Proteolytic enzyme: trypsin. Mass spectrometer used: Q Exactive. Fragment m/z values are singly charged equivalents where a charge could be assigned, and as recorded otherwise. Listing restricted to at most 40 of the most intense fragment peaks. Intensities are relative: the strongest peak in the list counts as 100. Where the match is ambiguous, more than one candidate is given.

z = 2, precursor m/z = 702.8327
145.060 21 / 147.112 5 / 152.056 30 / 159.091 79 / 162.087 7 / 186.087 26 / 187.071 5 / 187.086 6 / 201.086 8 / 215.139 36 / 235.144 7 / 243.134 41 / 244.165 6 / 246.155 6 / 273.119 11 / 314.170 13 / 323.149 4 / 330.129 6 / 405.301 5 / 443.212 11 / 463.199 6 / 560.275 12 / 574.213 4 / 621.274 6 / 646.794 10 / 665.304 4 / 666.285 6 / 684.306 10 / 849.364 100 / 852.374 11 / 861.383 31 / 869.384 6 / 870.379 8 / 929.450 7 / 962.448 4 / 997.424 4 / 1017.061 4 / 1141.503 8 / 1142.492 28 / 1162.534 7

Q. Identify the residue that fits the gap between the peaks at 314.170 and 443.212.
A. The observed gap, 129.042, agrees with the residue mass of glutamate (E), 129.043.

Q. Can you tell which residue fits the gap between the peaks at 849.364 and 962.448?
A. The gap comes to 113.084. The residue that fits is leucine or isoleucine (L/I), residue mass 113.084.

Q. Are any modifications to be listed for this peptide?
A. No, none to report.

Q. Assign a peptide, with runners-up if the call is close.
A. IEAEIPMETDEK - 0.99

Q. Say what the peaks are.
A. y7 = 849.364, b2 = 243.134, a2 = 215.139, b3 = 314.170, b4 = 443.212, y10 = 1162.534, y5 = 621.274, int. EAE = 330.129, y1 = 147.112, y8 = 962.448, int. PMETD = 574.213

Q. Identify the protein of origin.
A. CCHC-type domain-containing protein (CELE_F07E5.5, P91223), residues 37 to 48.

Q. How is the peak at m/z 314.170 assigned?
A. The ion observed at m/z 314.170 is b3. It represents the first 3 residues (IEA), charge 1+.

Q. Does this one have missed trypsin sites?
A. None.

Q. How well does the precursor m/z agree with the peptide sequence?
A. The deviation from the calculated m/z of 702.8318 is +1.3 ppm.